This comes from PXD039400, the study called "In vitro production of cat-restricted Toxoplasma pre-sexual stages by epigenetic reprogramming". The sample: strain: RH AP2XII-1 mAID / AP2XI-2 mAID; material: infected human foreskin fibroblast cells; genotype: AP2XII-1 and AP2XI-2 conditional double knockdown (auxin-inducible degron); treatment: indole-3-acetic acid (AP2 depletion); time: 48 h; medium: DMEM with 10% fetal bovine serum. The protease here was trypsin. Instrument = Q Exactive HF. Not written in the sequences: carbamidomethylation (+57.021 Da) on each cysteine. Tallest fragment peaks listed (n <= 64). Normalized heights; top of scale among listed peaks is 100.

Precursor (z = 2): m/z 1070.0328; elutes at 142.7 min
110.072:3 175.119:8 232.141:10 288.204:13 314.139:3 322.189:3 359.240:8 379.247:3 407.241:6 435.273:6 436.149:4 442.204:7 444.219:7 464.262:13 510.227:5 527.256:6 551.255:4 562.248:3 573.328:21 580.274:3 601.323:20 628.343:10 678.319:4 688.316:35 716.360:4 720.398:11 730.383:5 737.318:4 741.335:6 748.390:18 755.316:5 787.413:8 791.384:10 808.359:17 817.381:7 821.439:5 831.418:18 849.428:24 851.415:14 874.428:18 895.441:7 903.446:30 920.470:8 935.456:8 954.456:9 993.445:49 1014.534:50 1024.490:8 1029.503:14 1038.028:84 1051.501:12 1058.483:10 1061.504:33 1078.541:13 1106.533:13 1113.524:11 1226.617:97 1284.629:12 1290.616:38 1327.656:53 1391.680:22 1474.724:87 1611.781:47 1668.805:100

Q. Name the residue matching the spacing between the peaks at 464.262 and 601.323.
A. Observed difference: 137.061. Matching residue: histidine (H). Residue mass: 137.059.

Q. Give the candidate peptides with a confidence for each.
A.
1. GLVHGHFTPDNLFIM(ox)PDGR (confidence 99%)

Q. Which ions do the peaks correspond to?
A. 110.072: immonium H; 175.119: y1; 232.141: y2; 379.247: a4; 407.241: b4; 444.219: y4; 464.262: b5; 527.256: y5-CH4SO; 573.328: a6; 601.323: b6; 720.398: a7; 730.383: b7-H2O; 748.390: b7; 787.413: y7-CH4SO; 821.439: a8; 831.418: b8-H2O; 849.428: b8; 851.415: y7; 903.446: y16-CH4SO++; 935.456: y16++; 954.456: b17++; 1014.534: y9-CH4SO; 1038.028: parent-CH4SO++; 1061.504: b10; 1078.541: y9; 1226.617: y11-CH4SO; 1290.616: y11; 1391.680: y12

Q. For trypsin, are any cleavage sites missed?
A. Zero.

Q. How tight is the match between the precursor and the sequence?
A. The expected m/z is 1070.0256, making the error +6.7 ppm.

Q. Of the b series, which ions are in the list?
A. b4, b5, b6, b7, b8, b10 and b17.

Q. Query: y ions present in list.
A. y1, y2, y4, y7, y9, y11, y12 and y16.